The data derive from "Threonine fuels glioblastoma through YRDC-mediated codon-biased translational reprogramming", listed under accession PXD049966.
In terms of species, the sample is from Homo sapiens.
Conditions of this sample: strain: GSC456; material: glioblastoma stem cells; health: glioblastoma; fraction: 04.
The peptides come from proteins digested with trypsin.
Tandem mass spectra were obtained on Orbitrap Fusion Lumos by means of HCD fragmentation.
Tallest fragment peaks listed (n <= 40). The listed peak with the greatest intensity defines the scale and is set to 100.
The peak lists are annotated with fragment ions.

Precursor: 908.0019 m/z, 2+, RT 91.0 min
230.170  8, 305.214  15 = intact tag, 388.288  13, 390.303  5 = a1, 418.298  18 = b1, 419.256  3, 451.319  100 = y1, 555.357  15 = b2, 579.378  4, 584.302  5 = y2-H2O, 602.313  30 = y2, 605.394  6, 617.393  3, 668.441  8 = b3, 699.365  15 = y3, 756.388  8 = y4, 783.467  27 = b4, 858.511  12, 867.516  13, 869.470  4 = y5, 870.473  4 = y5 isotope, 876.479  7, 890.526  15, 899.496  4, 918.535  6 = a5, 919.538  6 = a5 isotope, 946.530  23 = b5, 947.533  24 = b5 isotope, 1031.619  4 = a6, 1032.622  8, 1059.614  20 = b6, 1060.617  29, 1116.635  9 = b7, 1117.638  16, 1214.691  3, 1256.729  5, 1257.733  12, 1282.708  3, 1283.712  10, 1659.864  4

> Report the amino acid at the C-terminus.
Lysine, i.e. K.

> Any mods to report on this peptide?
Yep: a TMTpro tag on the N-terminus, trioxidation on C9 and a TMTpro tag on K10.

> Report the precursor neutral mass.
1813.989 Da [(m/z − 1.00728) × 2].

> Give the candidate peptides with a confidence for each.
(+304.21)-LHLDYIGPC(+47.98)K(+304.21) [fairly confident]

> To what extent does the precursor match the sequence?
Expected m/z 908.0020; deviation -0.1 ppm.

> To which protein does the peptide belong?
SPARC (SPARC, P09486), residues 141 to 150.

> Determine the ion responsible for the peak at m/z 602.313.
m/z 602.313 represents y2, namely the last 2 residues (CK), charge 1+.

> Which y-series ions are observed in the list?
y1, y2, y3, y4 and y5.